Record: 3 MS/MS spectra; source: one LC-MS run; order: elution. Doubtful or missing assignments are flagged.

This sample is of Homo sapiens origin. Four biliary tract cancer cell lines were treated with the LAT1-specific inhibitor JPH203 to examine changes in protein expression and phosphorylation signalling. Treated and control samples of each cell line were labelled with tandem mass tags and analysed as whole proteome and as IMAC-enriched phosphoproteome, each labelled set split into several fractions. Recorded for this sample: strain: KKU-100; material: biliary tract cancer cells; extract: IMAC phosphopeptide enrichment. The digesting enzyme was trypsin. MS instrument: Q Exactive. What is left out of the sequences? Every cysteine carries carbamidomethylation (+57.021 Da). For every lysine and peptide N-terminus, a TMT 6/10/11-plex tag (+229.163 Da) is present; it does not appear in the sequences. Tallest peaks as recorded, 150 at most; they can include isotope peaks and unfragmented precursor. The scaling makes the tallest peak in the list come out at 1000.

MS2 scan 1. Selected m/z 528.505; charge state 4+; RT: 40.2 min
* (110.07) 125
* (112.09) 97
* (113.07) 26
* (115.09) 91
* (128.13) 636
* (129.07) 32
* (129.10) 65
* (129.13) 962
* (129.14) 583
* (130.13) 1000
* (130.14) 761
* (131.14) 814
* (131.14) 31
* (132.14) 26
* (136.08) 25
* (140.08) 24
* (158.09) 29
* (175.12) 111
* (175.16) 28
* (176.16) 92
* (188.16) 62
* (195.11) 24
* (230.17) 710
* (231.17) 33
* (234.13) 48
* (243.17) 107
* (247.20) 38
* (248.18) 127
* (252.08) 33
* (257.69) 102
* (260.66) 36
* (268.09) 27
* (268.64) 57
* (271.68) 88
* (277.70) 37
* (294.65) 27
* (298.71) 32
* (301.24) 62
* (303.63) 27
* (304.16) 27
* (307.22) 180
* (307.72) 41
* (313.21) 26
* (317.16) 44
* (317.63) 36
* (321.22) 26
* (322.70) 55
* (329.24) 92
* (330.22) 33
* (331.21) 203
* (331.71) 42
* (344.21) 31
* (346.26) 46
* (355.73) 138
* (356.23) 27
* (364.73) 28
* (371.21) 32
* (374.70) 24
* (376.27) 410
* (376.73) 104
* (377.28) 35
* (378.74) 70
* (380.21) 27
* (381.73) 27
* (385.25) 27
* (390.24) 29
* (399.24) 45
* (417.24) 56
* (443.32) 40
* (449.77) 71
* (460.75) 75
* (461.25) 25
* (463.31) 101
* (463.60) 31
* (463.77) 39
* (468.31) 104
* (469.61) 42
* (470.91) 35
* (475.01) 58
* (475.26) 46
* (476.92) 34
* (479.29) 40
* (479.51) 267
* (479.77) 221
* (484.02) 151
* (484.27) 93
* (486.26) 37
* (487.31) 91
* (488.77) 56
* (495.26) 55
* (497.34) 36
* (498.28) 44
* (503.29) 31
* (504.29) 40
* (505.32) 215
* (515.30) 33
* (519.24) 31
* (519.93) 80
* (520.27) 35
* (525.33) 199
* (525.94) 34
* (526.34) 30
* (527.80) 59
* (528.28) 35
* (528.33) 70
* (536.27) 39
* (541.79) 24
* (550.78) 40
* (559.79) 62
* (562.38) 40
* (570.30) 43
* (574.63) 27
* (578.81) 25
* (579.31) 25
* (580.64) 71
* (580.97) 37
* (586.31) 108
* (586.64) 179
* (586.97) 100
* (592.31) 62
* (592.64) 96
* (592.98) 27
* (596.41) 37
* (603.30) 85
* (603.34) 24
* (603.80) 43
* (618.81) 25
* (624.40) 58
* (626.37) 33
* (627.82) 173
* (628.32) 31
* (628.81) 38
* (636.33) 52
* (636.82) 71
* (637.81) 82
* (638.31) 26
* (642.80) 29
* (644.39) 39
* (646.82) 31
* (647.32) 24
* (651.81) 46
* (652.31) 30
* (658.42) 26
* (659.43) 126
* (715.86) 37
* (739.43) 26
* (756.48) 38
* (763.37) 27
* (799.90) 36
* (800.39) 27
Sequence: VRGVS[Phospho]SES[Phospho]SGDREK
Est. probability: 0.75
Runners-up: VRGVS[Phospho]SESS[Phospho]GDREK (0.15)
Peak annotations (best match): immonium R-NH3 = 112.09; reporter ion = 128.13; reporter ion = 129.13; reporter ion = 129.14; reporter ion = 130.13; reporter ion = 130.14; reporter ion = 131.14; reporter ion = 131.14; reporter ion isotope = 132.14; intact tag = 230.17; intact tag isotope = 231.17; b2²⁺ = 243.17; b3²⁺ = 271.68; a1 = 301.24; b4²⁺ = 321.22; y3-NH3²⁺ = 322.70; b1 = 329.24; y3²⁺ = 331.21; y3²⁺ isotope = 331.71; b5-H3PO4²⁺ = 355.73; b5-H3PO4²⁺ isotope = 356.23; y1 = 376.27; y1 isotope = 377.28; y4-NH3²⁺ = 380.21; b6-H3PO4²⁺ = 399.24; y5²⁺ = 417.24; y6²⁺ = 460.75; y6²⁺ isotope = 461.25; b7-H3PO4²⁺ = 463.77; b2-NH3 = 468.31; y2-H2O = 487.31; y7-H3PO4²⁺ = 495.26; y2 = 505.32; b3-NH3 = 525.33; b3-NH3 isotope = 526.34; y8-H3PO4²⁺ = 559.79; y9-H3PO4²⁺ = 603.30; y9-H3PO4²⁺ isotope = 603.80; b4-NH3 = 624.40; y3-NH3 = 644.39

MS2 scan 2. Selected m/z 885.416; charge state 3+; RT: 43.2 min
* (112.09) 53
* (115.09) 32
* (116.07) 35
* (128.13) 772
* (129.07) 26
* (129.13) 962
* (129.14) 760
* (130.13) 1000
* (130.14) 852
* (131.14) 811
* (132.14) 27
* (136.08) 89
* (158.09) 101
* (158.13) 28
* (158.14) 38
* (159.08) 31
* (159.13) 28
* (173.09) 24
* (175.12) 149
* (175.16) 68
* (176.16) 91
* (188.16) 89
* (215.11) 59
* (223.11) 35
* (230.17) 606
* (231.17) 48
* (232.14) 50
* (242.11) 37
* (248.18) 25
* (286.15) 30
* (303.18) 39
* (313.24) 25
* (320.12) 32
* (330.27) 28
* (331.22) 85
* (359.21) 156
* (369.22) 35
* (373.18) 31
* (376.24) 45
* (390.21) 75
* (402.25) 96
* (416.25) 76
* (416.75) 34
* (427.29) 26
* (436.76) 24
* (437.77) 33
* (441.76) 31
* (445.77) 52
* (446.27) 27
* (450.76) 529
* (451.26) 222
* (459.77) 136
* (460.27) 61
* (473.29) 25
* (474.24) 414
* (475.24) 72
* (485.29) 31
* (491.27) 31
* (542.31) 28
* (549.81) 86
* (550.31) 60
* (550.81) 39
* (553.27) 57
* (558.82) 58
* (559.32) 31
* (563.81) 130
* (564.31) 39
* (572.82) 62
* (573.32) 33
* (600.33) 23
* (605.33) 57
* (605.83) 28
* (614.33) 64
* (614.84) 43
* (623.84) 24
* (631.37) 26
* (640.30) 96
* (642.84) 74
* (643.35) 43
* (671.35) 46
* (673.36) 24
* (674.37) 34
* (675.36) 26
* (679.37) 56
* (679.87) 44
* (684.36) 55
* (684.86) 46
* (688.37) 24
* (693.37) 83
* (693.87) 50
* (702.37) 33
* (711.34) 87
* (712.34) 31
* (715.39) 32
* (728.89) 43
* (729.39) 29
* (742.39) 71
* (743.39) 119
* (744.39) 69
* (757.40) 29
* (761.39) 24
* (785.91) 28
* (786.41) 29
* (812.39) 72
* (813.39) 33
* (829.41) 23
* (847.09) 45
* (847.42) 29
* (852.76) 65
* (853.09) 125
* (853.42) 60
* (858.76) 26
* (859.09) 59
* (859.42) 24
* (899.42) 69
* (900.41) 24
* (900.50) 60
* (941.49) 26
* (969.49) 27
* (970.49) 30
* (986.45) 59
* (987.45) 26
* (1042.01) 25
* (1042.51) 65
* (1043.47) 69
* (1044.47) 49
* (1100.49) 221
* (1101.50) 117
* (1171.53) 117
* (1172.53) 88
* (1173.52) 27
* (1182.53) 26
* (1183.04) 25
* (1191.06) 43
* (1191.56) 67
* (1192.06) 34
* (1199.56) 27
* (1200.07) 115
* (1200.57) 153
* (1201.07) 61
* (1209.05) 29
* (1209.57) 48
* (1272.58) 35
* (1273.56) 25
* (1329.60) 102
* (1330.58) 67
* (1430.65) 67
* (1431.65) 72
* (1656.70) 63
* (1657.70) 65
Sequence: EDKS[Phospho]PETGTAGGSSTASYSAGR
Est. probability: 0.98
Peak annotations: immonium R-NH3 = 112.09; reporter ion = 128.13; internal-AG = 129.07; reporter ion = 129.13; reporter ion = 129.14; reporter ion = 130.13; reporter ion = 130.14; reporter ion = 131.14; reporter ion isotope = 132.14; immonium Y = 136.08; y1-NH3 = 158.09; internal-TG = 159.08; internal-TA = 173.09; y1 = 175.12; y2-NH3 = 215.11; intact tag = 230.17; intact tag isotope = 231.17; y2 = 232.14; y3-NH3 = 286.15; y3 = 303.18; a1 = 331.22; b1 = 359.21; y4-NH3 = 373.18; y4 = 390.21; b3²⁺ = 416.25; b3²⁺ isotope = 416.75; b4-H3PO4²⁺ = 450.76; b4-H3PO4²⁺ isotope = 451.26; internal-DK = 473.29; b2 = 474.24; b2 isotope = 475.24; y5 = 553.27; b6-H3PO4²⁺ = 563.81; b6-H3PO4²⁺ isotope = 564.31; b7-H3PO4²⁺ = 614.33; b7-H3PO4²⁺ isotope = 614.84; y6 = 640.30; b8-H3PO4²⁺ = 642.84; b8-H3PO4²⁺ isotope = 643.35; b9-H3PO4²⁺ = 693.37; b9-H3PO4²⁺ isotope = 693.87; y7 = 711.34; y7 isotope = 712.34; b10-H3PO4²⁺ = 728.89; b10-H3PO4²⁺ isotope = 729.39; b11-H3PO4²⁺ = 757.40; b12-H3PO4²⁺ = 785.91; b12-H3PO4²⁺ isotope = 786.41; y8 = 812.39; y8 isotope = 813.39; precursor-H3PO4³⁺ = 852.76; precursor-H3PO4³⁺ isotope = 853.09; precursor-H3PO4³⁺ 2nd isotope = 853.42; y9 = 899.42; y10 = 986.45; y10 isotope = 987.45; y20-H3PO4²⁺ = 1042.01; y11 = 1043.47; y11 isotope = 1044.47; y12 = 1100.49; y12 isotope = 1101.50; y13 = 1171.53; y13 isotope = 1172.53; y14 = 1272.58; y15 = 1329.60; y16 = 1430.65; y16 isotope = 1431.65

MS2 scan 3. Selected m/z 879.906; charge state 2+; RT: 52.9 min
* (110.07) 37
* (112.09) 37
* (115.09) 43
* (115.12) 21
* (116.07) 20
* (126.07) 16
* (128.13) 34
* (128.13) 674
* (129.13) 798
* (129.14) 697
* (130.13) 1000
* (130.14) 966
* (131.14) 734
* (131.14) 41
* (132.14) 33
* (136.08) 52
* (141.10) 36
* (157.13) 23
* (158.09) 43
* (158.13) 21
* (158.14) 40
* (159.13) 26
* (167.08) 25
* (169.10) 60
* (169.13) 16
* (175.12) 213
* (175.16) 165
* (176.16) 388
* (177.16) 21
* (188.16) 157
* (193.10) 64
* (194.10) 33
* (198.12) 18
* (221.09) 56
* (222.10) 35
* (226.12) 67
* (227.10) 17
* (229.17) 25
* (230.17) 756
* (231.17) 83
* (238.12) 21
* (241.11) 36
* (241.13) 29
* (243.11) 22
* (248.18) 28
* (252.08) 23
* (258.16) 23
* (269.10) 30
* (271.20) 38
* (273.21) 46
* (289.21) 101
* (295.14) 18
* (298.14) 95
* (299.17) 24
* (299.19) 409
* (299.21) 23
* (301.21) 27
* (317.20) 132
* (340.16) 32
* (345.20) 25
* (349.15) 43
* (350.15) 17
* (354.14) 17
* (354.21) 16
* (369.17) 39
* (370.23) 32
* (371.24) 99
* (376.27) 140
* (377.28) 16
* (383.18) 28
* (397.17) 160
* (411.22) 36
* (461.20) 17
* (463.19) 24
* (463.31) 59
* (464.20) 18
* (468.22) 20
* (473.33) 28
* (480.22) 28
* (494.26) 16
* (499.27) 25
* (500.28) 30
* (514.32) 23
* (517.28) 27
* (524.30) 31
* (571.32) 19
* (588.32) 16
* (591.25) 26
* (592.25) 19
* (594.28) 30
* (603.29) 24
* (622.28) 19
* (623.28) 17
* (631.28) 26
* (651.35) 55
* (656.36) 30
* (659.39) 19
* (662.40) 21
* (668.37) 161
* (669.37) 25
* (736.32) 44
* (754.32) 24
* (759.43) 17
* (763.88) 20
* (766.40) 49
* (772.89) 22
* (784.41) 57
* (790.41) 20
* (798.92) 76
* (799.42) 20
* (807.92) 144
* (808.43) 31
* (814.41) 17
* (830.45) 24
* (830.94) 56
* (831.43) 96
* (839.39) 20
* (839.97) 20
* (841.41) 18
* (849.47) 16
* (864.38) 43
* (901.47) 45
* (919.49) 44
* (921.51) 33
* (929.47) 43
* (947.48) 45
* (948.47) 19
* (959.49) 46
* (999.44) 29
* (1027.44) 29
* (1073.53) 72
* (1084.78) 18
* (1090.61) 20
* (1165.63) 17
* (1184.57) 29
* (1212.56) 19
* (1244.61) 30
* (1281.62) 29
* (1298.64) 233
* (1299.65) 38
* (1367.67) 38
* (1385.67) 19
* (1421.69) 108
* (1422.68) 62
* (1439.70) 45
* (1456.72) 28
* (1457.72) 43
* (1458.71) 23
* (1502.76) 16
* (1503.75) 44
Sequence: S[Phospho]PQNQYPAELM[Oxidation]R
Est. probability: 0.90
Peak annotations: immonium R-NH3 = 112.09; reporter ion = 128.13; reporter ion = 128.13; reporter ion = 129.13; reporter ion = 129.14; reporter ion = 130.13; reporter ion = 130.14; reporter ion = 131.14; reporter ion = 131.14; reporter ion isotope = 132.14; immonium Y = 136.08; y1-NH3 = 158.09; y1 = 175.12; intact tag = 230.17; intact tag isotope = 231.17; y2-CH4SO = 258.16; a1 = 369.17; y3-CH4SO = 371.24; b1 = 397.17; y4-CH4SO = 500.28; b3-H3PO4 = 524.30; y5-CH4SO = 571.32; a3 = 594.28; b3 = 622.28; y6-CH4SO = 668.37; y6-CH4SO isotope = 669.37; b4 = 736.32; b5-H3PO4 = 766.40; y7-CH4SO = 831.43; b5 = 864.38; b6-H3PO4 = 929.47; y8-CH4SO = 959.49; a6 = 999.44; b6 = 1027.44; y9-CH4SO = 1073.53; y11-CH4SO = 1298.64; y11-CH4SO isotope = 1299.65